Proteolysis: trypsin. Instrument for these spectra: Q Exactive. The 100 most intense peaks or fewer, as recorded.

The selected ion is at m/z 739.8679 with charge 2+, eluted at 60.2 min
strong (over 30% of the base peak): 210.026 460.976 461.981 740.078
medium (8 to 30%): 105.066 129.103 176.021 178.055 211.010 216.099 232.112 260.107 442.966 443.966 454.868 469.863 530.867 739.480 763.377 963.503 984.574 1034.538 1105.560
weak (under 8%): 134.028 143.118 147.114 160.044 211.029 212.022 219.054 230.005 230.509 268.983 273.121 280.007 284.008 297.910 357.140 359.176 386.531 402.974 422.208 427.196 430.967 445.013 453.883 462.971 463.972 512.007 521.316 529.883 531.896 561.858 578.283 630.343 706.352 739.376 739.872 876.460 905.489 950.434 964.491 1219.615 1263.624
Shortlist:
1. SQGTAASLGGNISGMK, probability 99%
Modified residues: none; Share of listed intensity explained: 22%; Bonds covered: 10 of 15; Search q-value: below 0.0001; Observed mass: 1477.721 Da; Residues whose order the peaks leave open: S1-Q2, G10-I12, S13-M15
Peak labels: y1-H2O at 129.10, y1 at 147.11, b2 at 216.10, b3 at 273.12, b4-NH3 at 357.14, y4 at 422.21, b5-H2O at 427.20, y7 at 706.35, parent++ at 739.87, y8 at 763.38, y9 at 876.46, y10 at 963.50, y11 at 1034.54, y12 at 1105.56, y14 at 1263.62